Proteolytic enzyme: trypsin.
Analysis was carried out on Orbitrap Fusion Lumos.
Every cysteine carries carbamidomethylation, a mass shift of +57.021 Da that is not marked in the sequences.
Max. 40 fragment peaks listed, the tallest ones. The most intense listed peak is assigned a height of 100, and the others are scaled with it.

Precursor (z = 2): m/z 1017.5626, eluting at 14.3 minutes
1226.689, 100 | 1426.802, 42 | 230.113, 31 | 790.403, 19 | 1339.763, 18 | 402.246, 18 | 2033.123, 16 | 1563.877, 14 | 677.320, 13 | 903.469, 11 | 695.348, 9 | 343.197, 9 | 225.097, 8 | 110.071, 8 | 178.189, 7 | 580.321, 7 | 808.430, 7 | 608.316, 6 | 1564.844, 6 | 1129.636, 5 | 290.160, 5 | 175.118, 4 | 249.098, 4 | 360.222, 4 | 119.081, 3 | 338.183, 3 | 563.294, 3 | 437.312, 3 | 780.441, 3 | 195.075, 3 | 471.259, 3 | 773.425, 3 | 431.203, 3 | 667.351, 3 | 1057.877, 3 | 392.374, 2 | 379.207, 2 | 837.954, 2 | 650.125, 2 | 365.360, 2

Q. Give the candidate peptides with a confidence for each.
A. TQLQHSLPLLLICDNLR
Chance of being right: 0.99
Also possible: -

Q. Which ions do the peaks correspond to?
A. 1226.689 = y10, 1426.802 = y12, 230.113 = b2, 1339.763 = y11, 402.246 = y3, 1563.877 = y13, 903.469 = y7, 695.348 = b6, 343.197 = b3, 225.097 = HS internal, 110.071 = imm. H, 580.321 = a5, 808.430 = b7, 608.316 = b5, 1129.636 = y9, 175.118 = y1, 338.183 = HSL internal, 437.312 = LPLL internal, 471.259 = b4, 773.425 = y13-18^2, 667.351 = a6, 379.207 = LQH internal, 837.954 = y14-17^2

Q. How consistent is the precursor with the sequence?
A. From the calculated m/z, 1017.5619, an error of +0.7 ppm follows.